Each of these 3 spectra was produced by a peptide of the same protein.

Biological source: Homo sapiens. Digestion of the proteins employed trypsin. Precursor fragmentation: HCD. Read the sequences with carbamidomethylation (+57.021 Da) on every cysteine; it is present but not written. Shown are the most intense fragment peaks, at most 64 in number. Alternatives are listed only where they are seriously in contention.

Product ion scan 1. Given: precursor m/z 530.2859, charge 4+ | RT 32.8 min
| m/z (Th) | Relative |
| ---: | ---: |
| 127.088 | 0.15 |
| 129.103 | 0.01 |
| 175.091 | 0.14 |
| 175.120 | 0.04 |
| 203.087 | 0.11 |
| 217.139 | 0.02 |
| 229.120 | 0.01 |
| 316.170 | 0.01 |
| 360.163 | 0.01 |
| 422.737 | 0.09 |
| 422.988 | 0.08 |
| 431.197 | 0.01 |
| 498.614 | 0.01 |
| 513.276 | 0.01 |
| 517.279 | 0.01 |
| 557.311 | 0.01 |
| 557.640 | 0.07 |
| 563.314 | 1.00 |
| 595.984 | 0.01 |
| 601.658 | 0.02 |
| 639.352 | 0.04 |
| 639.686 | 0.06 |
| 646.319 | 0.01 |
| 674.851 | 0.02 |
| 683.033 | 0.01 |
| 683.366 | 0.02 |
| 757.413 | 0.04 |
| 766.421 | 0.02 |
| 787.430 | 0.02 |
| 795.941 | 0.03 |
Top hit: AMLDPPKPSRGPWRQPER
Match probability: 99%
Ions assigned:
175.09  a2
175.12  y1
203.09  b2
229.12  int(LD)
316.17  b3
360.16  int(MLD)
431.20  b4
498.61  y12^3+
513.28  y8^2+
563.31  y14^3+
601.66  y15^3+
639.35  y16^3+
639.69  y16^3+ M+1
674.85  y11-NH3^2+
683.03  y17^3+
683.37  y11^2+
787.43  y13-NH3^2+
795.94  y13^2+

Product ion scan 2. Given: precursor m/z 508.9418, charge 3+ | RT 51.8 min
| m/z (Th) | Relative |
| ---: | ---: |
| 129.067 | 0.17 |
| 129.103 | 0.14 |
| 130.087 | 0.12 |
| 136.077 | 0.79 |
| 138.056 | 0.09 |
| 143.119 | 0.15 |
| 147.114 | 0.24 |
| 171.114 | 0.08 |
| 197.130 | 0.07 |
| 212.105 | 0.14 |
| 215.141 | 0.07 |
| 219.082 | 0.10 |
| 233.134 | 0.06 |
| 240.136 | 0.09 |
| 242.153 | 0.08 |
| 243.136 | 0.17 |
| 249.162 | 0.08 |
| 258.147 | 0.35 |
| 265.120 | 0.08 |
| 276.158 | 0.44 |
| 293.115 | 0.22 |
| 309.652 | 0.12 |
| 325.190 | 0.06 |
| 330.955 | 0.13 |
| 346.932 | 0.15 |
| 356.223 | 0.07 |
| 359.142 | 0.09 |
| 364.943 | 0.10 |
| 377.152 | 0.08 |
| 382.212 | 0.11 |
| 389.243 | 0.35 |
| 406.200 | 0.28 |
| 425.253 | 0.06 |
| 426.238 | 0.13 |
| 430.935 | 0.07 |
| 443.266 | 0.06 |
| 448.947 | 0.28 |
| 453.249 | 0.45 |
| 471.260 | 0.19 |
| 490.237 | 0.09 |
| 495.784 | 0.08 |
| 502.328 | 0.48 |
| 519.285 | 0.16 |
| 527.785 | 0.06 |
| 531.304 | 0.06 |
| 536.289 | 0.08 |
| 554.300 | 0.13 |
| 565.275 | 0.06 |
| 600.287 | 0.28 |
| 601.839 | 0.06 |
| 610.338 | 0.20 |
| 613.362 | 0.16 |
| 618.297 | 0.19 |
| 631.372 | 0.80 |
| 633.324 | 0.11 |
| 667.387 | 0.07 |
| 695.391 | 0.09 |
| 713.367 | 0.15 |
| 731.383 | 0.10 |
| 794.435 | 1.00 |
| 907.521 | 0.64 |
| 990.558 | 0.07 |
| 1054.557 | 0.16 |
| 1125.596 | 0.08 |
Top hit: AGLGTAM(ox)LYELIEK
Match probability: 99%
Ions assigned:
129.07  b2
129.10  y1-H2O
130.09  y1-NH3
136.08  imm. Y
143.12  int(GL-CO)
147.11  y1
171.11  int(GL)
215.14  int(EL-CO)
219.08  int(AM(ox))
242.15  b3
243.14  int(EL)
258.15  y2-H2O
265.12  int(YE-CO)
276.16  y2
293.12  int(YE)
356.22  int(ELI)
377.15  int(GTAM(ox))
382.21  b5-H2O
389.24  y3
406.20  int(LYE)
443.27  a6
453.25  b6-H2O
471.26  b6
495.78  y8-CH4SO^2+
502.33  y4
519.29  int(LYEL)
527.79  y8^2+
554.30  y9-H2O^2+
600.29  b7-H2O
613.36  y5-H2O
618.30  b7
631.37  y5
667.39  b8-CH4SO
713.37  b8-H2O
731.38  b8
794.44  y6
907.52  y7
990.56  y8-CH4SO
1054.56  y8
1125.60  y9

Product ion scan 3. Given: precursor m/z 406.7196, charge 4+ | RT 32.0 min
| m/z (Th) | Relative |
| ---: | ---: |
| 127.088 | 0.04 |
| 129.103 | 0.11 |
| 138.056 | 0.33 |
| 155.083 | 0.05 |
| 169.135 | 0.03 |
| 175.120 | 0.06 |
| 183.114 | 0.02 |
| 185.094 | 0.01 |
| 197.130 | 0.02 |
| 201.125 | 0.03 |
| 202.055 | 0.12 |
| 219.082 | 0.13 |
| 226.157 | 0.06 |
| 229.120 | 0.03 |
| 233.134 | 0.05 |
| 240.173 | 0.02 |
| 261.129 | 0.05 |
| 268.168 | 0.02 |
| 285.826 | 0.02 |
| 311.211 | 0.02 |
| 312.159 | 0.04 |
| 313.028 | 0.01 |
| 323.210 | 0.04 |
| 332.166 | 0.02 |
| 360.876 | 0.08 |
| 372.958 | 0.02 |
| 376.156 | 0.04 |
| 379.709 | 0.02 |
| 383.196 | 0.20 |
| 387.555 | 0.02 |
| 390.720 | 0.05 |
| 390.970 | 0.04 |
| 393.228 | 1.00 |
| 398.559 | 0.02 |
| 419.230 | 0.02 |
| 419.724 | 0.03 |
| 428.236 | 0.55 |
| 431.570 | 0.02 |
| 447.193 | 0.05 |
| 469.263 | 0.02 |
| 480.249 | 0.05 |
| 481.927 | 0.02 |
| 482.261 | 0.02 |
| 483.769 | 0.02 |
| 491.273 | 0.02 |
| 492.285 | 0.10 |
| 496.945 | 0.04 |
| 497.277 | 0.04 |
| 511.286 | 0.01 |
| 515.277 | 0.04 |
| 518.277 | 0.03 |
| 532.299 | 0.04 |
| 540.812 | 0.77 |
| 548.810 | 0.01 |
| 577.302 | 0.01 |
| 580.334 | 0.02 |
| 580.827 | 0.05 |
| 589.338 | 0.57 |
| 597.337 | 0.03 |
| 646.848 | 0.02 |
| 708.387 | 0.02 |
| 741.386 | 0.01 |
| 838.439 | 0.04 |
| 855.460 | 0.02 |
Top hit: AM(ox)LDPPKPSRGPWR
Match probability: 99%
Ions assigned:
155.08  b2-CH4SO
175.12  y1
185.09  int(PS)
201.13  int(LD-CO)
219.08  b2
226.16  int(PK)
229.12  int(LD)
233.13  int(M(ox)L-CO)
261.13  int(M(ox)L)
268.17  b3-CH4SO
285.83  y7^3+
323.21  int(PPK)
332.17  b3
360.88  y9^3+
376.16  int(M(ox)LD)
379.71  y6^2+
383.20  b4-CH4SO
390.72  precursor-CH4SO^4+
390.97  precursor-CH4SO^4+ M+1
393.23  y10^3+
419.23  y7-H2O^2+
419.72  y7-NH3^2+
428.24  y7^2+
431.57  y11^3+
447.19  b4
469.26  y12^3+
480.25  b5-CH4SO
483.77  y8-NH3^2+
492.29  y8^2+
515.28  y4
518.28  y13^3+
532.30  y9-NH3^2+
540.81  y9^2+
577.30  b6-CH4SO
580.33  y10-H2O^2+
580.83  y10-NH3^2+
589.34  y10^2+
646.85  y11^2+
741.39  y6-NH3
838.44  y7-NH3
855.46  y7

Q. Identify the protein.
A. E3 ubiquitin-protein ligase RNF25 (RNF25, Q96BH1).

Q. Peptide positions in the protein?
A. AGLGTAMLYELIEK (107-120), AMLDPPKPSRGPWR (335-348), AMLDPPKPSRGPWRQPER (335-352).

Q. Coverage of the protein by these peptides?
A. 32 of its 459 residues (7%).